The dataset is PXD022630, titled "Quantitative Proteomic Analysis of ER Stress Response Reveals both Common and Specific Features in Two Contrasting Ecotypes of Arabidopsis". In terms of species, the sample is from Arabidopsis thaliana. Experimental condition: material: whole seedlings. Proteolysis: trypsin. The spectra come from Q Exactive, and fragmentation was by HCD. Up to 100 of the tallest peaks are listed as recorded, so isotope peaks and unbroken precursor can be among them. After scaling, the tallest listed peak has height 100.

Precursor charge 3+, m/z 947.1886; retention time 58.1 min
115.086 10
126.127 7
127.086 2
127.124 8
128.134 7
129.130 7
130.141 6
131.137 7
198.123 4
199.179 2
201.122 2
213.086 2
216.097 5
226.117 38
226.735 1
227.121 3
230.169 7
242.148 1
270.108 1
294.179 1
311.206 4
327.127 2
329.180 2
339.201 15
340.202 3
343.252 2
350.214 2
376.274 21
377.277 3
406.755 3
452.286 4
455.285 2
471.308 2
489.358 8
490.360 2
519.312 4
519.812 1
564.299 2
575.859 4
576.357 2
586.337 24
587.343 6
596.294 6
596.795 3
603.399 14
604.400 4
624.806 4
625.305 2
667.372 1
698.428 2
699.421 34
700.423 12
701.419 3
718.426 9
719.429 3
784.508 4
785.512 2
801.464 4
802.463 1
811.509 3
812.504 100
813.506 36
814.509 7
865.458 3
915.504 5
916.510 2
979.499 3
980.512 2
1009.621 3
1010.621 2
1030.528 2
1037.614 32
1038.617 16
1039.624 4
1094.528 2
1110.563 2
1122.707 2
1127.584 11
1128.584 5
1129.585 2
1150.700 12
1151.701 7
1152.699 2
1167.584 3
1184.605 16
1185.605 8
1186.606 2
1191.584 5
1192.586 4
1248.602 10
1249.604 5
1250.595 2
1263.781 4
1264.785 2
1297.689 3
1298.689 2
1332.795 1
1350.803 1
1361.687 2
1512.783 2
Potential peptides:
- (+229.16)-LQDILPQIISQLGPDNM(+15.99)DNLK(+229.16) 0.99
Modifications: a TMT 6/10/11-plex tag on the N-terminus, oxidation on M17 and a TMT 6/10/11-plex tag on K21 | Molecular formula: C119[13C]8H213N29[15N]2O39S | Calculated mass: 2838.5567 Da | Mass error: -4.5 ppm | Explained intensity: 93% | Bond coverage: 19 of 20 | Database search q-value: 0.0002 | Order not shown by the fragments: P6-Q7
Ion assignments:
812.504: b5+
226.117: internal PQ
813.506: b5+ isotope
699.421: b4+
1037.614: b7+
586.337: b3+
376.274: y1+
1038.617: b7+ isotope
1184.605: y9-CH4SO+
339.201: internal LPQ
603.399: y3+
1150.700: b8+
700.423: y4-H2O+
1127.584: y8-CH4SO+
1248.602: y9+
718.426: y4+
489.358: y2+
1185.605: y9-CH4SO+ isotope
127.124: tag reporter
126.127: tag reporter
814.509: b5+ 2nd isotope
131.137: tag reporter
230.169: whole tag
1151.701: b8+ isotope
128.134: tag reporter
129.130: tag reporter
130.141: tag reporter
596.294: y8++
587.343: b3+ isotope
1191.584: y8+
915.504: y6-CH4SO+
1249.604: y9+ isotope
216.097: internal SQ
1128.584: y8-CH4SO+ isotope
801.464: y5-CH4SO+
784.508: a5+
1192.586: y8+ isotope
198.123: internal PQ-CO
604.400: y3+ isotope
624.806: y9++
1263.781: b9+
1039.624: b7+ 2nd isotope
452.286: internal ILPQ
227.121: internal PQ isotope
596.795: y8++ isotope
979.499: y6+
719.429: y4+ isotope
1297.689: y10-CH4SO+
1009.621: a7+
377.277: y1+ isotope
701.419: y4-H2O+ isotope
340.202: internal LPQ isotope
865.458: y5+
1186.606: y9-CH4SO+ 2nd isotope
916.510: y6-CH4SO+ isotope
1264.785: b9+ isotope
343.252: b1+
1298.689: y10-CH4SO+ isotope
1030.528: y7-CH4SO+
625.305: y9++ isotope
564.299: y8-CH4SO++
329.180: internal ISQ
471.308: b2+
1152.699: b8+ 2nd isotope
327.127: internal PDN
213.086: internal PD
490.360: y2+ isotope
1122.707: a8+
1361.687: y10+
1512.783: y12-CH4SO+
785.512: a5+ isotope
201.122: internal IS
980.512: y6+ isotope
1010.621: a7+ isotope
1129.585: y8-CH4SO+ 2nd isotope
1094.528: y7+
1250.595: y9+ 2nd isotope
1332.795: b10-H2O+
270.108: internal GPD
1350.803: b10+
667.372: internal PQIISQ
802.463: y5-CH4SO+ isotope
242.148: internal QI